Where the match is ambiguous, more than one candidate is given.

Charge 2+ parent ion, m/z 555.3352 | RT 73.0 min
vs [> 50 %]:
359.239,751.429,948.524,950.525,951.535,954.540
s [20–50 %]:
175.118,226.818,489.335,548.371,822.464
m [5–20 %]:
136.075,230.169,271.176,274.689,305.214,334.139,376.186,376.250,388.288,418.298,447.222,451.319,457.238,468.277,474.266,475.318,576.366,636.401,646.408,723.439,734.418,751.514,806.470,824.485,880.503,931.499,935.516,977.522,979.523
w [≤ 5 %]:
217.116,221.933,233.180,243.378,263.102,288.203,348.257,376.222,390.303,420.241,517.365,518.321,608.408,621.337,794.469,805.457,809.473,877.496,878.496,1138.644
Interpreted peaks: 175.118 [y1+]; 288.203 [y2+]; 359.239 [y3+]; 474.266 [y4+]; 621.337 [y5+]; 734.418 [y6+]; 376.250 [b1+]; 489.335 [b2+]; 636.401 [b3+]; 751.429 [b4+]; 822.464 [b5+]; 271.176 [y2-NH3+]; 457.238 [y4-NH3+]; 348.257 [a1+]; 608.408 [a3+]; 723.439 [a4+]; 794.469 [a5+]; 334.139 [FDA internal]; 376.186 [LFD internal]; 447.222 [LFDA internal]; 305.214 [tag ion]
Proposed peptides:
* [TMTpro]-ALFDAIR - 99%
Mods: a TMTpro tag on the N-terminus | Elemental formula: C45[13C]7H85N11[15N]2O13 | Mass error: -0.6 ppm | Matched intensity: 38% | Backbone bonds with an ion: 6 of 6 | Precursor neutral mass: 1108.656 Da | Order taken from the database: none

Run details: Digestion of the proteins employed trypsin. Analysis was carried out on Orbitrap Fusion Lumos.